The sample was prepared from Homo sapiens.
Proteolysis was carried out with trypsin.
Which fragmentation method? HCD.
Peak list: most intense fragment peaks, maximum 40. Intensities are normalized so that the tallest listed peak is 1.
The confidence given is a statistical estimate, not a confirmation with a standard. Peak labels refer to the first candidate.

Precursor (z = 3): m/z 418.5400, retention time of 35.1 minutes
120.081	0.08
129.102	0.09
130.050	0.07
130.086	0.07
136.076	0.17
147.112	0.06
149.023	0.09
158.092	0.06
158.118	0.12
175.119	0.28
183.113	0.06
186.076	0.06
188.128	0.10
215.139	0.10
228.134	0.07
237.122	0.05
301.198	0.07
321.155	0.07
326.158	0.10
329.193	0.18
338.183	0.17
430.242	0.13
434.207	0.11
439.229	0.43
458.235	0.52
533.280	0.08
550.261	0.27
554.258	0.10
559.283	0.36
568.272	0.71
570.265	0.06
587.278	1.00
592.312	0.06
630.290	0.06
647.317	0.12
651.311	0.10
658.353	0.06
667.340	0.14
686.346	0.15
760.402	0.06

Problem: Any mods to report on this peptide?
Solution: Yes: deamidation on Q4.

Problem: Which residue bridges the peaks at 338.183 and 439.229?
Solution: The observed gap, 101.046, agrees with the residue mass of threonine (T), 101.048.

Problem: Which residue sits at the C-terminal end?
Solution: The residue is arginine (R).

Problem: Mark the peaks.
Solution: 175.119: y1 +R; 338.183: y2 +Y; 439.229: y3 +T; 568.272: y4 +E; 667.340: y5 +V; 329.193: b3 +RTA; 458.235: b4 +Q[Deamidated]; 587.278: b5 +E; 686.346: b6 +V; 158.092: y1-NH3; 321.155: y2-NH3; 550.261: y4-H2O; 301.198: a3; 430.242: a4; 559.283: a5; 658.353: a6; 136.076: imm. Y

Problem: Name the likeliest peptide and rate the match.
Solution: RTAQ[Deamidated]EVETYR (prob. 0.99)

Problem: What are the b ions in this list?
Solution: b3, b4, b5 and b6.